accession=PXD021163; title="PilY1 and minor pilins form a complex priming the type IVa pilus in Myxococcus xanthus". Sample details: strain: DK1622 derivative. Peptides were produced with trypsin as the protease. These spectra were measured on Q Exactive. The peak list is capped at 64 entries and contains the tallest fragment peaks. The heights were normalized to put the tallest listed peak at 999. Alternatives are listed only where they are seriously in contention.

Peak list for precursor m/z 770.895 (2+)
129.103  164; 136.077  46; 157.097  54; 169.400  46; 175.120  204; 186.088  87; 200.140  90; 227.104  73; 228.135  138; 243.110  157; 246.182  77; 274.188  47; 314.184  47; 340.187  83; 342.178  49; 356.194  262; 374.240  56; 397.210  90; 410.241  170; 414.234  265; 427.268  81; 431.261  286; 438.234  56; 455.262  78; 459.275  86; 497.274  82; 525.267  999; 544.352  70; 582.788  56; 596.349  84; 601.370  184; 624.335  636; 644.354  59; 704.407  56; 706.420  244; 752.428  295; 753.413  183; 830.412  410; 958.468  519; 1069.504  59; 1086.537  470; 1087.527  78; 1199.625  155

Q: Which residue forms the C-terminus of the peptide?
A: Arginine (R).

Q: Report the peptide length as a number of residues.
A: It has 15 residues.

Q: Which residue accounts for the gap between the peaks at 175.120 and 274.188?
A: The separation is 99.068, consistent with valine (V) at residue mass 99.068.

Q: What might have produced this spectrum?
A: VGANLQQGENANAVR
ID confidence: 99%

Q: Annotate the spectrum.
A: y9 at 958.468, y10 at 1086.537, y8 at 830.412, NLQ internal at 356.194, y1 at 175.120, a2 at 129.103, GAN internal at 243.110, y11 at 1199.625, b3 at 228.135, a3 at 200.140, y4 at 459.275, a5 at 427.268, b5 at 455.262, y6 at 644.354, y10-NH3 at 1069.504, b5-NH3 at 438.234, b2 at 157.097, b4 at 342.178, y2 at 274.188, a4 at 314.184

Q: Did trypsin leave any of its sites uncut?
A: No site was missed.

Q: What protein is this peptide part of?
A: Translocation and assembly module TamB C-terminal domain-containing protein (MXAN_6465, Q1CYD5), residues 1511 to 1525.

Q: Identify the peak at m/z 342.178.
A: Ion b4 is the peak at m/z 342.178: the first 4 residues (VGAN), charge 1+.

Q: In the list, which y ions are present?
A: y1, y2, y4, y6, y8, y9, y10 and y11.